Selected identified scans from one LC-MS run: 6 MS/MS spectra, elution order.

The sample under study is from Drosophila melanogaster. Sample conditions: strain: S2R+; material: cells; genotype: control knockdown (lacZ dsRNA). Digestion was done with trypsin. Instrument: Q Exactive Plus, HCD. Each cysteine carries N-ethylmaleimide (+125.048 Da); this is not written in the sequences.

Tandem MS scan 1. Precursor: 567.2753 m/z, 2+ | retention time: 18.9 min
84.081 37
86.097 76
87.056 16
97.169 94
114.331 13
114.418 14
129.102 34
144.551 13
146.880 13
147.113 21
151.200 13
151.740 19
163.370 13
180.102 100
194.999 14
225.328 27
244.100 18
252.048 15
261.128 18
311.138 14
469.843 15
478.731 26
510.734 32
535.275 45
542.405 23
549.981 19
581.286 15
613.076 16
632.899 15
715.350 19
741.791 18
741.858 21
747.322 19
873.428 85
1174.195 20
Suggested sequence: IM[+15.9949]SAMHQATK
Confidence in the match: fairly confident
PTMs: oxidation on M2
Peak labels: 84.081 imm(K-NH3); 86.097 imm(L/I); 129.102 y1-H2O; 147.113 y1; 261.128 b2; 478.731 y9-CH4SO^2; 510.734 y9^2; 535.275 p-CH4SO^2; 715.350 y6; 873.428 y8

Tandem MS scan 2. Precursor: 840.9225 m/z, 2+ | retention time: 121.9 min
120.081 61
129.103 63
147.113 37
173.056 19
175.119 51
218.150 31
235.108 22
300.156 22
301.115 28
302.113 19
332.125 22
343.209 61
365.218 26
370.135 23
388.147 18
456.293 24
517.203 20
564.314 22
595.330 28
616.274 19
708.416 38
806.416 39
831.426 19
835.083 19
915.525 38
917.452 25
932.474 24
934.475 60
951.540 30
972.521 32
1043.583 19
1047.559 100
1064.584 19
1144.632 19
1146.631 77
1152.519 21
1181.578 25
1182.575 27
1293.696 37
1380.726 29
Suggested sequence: DGQSFVIQNQAQFAK
Confidence in the match: confident
PTMs: none
Peak labels: 120.081 imm(F); 129.103 y1-H2O; 147.113 y1; 173.056 b2; 218.150 y2; 235.108 int. SF; 301.115 b3; 365.218 y3; 370.135 b4-H2O; 388.147 b4; 517.203 b5-H2O; 564.314 y5; 616.274 b6-H2O; 806.416 y7; 917.452 y8-NH3; 934.475 y8; 1047.559 y9; 1146.631 y10; 1293.696 y11; 1380.726 y12

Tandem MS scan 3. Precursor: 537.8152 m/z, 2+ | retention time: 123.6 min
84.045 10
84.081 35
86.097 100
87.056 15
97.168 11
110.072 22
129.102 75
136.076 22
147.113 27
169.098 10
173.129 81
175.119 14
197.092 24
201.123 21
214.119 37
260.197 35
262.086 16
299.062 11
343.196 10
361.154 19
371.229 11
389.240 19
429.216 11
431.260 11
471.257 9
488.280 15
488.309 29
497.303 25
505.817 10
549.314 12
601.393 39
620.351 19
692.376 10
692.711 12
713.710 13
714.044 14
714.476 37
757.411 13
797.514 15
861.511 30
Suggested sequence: VNM[+15.9949]LIVELK
Confidence in the match: confident
PTMs: oxidation on M3
Peak labels: 84.045 imm(E-H2O); 84.081 imm(K-NH3); 86.097 imm(L/I); 87.056 imm(N); 129.102 y1-H2O; 147.113 y1; 197.092 b2-NH3; 214.119 b2; 260.197 y2; 262.086 int. NM[+15.9949]; 361.154 b3; 371.229 y3-H2O; 389.240 y3; 431.260 y7^2; 488.280 y8^2; 488.309 y4; 505.817 p-CH4SO^2; 601.393 y5; 714.476 y6; 797.514 y7-CH4SO; 861.511 y7

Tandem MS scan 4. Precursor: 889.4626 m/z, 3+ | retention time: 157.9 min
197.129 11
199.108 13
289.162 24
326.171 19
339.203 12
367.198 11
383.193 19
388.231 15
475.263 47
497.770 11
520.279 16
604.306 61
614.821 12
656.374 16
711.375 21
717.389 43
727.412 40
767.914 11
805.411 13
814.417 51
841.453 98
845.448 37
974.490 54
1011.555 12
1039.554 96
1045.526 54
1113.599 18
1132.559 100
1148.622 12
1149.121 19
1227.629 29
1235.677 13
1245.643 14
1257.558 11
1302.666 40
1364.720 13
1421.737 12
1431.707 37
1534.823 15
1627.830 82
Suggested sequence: SREGLLANPTPVEGLSAEQIESVNR
Confidence in the match: confident
PTMs: none
Peak labels: 197.129 int. PV; 199.108 int. PT; 289.162 y2; 326.171 int. PVE; 383.193 int. PVEG; 388.231 y3; 475.263 y4; 520.279 b10^2; 604.306 y5; 656.374 b6; 711.375 b14^2; 717.389 y6; 727.412 b7; 767.914 b15^2; 805.411 y15-H2O^2; 814.417 y15^2; 841.453 b8; 845.448 y7; 974.490 y8; 1011.555 a10; 1039.554 b10; 1045.526 y9; 1132.559 y10; 1227.629 y11-H2O; 1235.677 b12; 1245.643 y11; 1302.666 y12; 1364.720 b13; 1421.737 b14; 1431.707 y13; 1534.823 b15; 1627.830 y15

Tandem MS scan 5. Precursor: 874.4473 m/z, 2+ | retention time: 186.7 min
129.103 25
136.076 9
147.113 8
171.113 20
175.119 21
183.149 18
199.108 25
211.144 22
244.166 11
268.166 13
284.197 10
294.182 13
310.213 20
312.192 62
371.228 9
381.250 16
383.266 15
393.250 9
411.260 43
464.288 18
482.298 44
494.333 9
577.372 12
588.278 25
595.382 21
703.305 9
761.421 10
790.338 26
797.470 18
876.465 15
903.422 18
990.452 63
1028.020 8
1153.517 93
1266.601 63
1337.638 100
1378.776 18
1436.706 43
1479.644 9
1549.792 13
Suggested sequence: TPIVALYSISDSYYR
Confidence in the match: confident
PTMs: none
Peak labels: 136.076 imm(Y); 171.113 a2; 175.119 y1; 183.149 int. PI-CO; 199.108 b2; 211.144 int. PI; 284.197 a3; 294.182 b3-H2O; 310.213 int. PIV; 312.192 b3; 381.250 int. PIVA; 383.266 a4; 393.250 b4-H2O; 411.260 b4; 464.288 b5-H2O; 482.298 b5; 494.333 int. PIVAL; 577.372 b6-H2O; 588.278 y4; 595.382 b6; 703.305 y5; 790.338 y6; 903.422 y7; 990.452 y8; 1153.517 y9; 1266.601 y10; 1337.638 y11; 1436.706 y12; 1549.792 y13

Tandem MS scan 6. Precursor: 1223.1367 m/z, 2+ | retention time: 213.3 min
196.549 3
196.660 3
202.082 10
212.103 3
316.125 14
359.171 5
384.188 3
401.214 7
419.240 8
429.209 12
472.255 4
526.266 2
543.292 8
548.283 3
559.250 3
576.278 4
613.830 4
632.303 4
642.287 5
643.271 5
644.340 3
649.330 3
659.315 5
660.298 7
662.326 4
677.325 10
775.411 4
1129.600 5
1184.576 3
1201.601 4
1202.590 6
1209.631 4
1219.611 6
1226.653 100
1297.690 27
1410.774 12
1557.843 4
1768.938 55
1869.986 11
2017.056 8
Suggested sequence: SNNIFTPNFLAPPSGIINEPFR
Confidence in the match: confident
PTMs: none
Peak labels: 202.082 b2; 212.103 int. PN; 316.125 b3; 359.171 int. PNF; 401.214 a4; 419.240 y3; 429.209 b4; 472.255 int. PNFL; 543.292 int. PNFLA; 548.283 y4; 559.250 b5-NH3; 576.278 b5; 613.830 y11^2; 649.330 a6; 659.315 b6-H2O; 660.298 b6-NH3; 662.326 y5; 677.325 b6; 775.411 y6; 1129.600 y10; 1201.601 b11-H2O; 1202.590 b11-NH3; 1209.631 y11-NH3; 1219.611 b11; 1226.653 y11; 1297.690 y12; 1410.774 y13; 1557.843 y14; 1768.938 y16; 1869.986 y17; 2017.056 y18